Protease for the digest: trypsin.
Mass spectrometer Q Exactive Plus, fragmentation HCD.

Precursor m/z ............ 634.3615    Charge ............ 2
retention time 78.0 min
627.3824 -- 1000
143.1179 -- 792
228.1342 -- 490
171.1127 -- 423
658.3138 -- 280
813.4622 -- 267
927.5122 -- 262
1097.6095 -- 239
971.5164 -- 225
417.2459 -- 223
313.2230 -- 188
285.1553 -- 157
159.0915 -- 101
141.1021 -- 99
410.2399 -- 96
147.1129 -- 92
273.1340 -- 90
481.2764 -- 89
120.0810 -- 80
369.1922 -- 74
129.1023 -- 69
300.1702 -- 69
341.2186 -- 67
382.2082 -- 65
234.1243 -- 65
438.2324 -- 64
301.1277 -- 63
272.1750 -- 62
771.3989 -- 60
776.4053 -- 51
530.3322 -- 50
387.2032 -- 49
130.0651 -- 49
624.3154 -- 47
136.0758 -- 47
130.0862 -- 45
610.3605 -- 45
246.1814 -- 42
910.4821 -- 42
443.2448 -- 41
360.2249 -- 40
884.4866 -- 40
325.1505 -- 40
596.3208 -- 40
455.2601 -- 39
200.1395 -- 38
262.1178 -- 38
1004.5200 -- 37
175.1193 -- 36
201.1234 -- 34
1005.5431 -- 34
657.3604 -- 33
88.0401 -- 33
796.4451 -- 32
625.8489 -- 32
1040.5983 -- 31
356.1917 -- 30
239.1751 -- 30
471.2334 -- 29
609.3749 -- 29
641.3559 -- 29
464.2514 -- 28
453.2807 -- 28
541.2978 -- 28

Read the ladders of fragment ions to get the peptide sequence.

The precursor ion (m/z 634.3615, charge 2+) has a neutral mass of 1266.708 Da.

y series, C-terminal residue first, counted from water plus a proton (19.018):
y1 147.1129: +128.0951 = K
y2 246.1814: +99.0685 = V
y3 360.2249: +114.0435 = N
y4 417.2459: +57.0210 = G
y5 530.3322: +113.0863 = L/I
y6 627.3824: +97.0502 = P
y7 813.4622: +186.0798 = W
y8 927.5122: +114.0500 = N
y9 1040.5983: +113.0861 = L/I
y10 1097.6095: +57.0112 = G
Taking the last y ion from MH+ leaves 170.11 = perhaps A + V, or G + L/I (order unknown)

b ladder, read from the N-terminal end, beginning with a proton (1.007):
b2 171.1127: +170.1054 = perhaps A + V, or G + L/I (order unknown)
b3 228.1342: +57.0215 = G
b4 341.2186: +113.0844 = L/I
b5 455.2601: +114.0415 = N

The steps fix [170.1054 Da]GLNWPLGNVK, where a mass stands for residues that they leave open. I and L are not distinguished.

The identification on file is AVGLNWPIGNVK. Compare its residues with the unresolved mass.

AV weighs 170.106, for the gap of 170.1054.
The whole peptide comes to 1266.708 Da, against 1266.708 measured.

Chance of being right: 99%
Peak assignments: {"627.3824": "y6", "143.1179": "a2", "228.1342": "b3", "171.1127": "b2", "813.4622": "y7", "927.5122": "y8", "1097.6095": "y10", "417.2459": "y4", "313.2230": "a4", "285.1553": "internal GLN", "159.0915": "imm. W", "147.1129": "y1", "273.1340": "internal NW-28", "481.2764": "internal PIGNV", "129.1023": "y1-18", "341.2186": "b4", "382.2082": "internal PIGN", "438.2324": "b5-17", "301.1277": "internal NW", "530.3322": "y5", "624.3154": "b6-17", "130.0862": "y1-17", "610.3605": "y6-17", "246.1814": "y2", "910.4821": "y8-17", "360.2249": "y3", "455.2601": "b5", "200.1395": "a3", "625.8489": "precursor-17^2", "1040.5983": "y9", "471.2334": "internal GLNW", "464.2514": "y8^2"}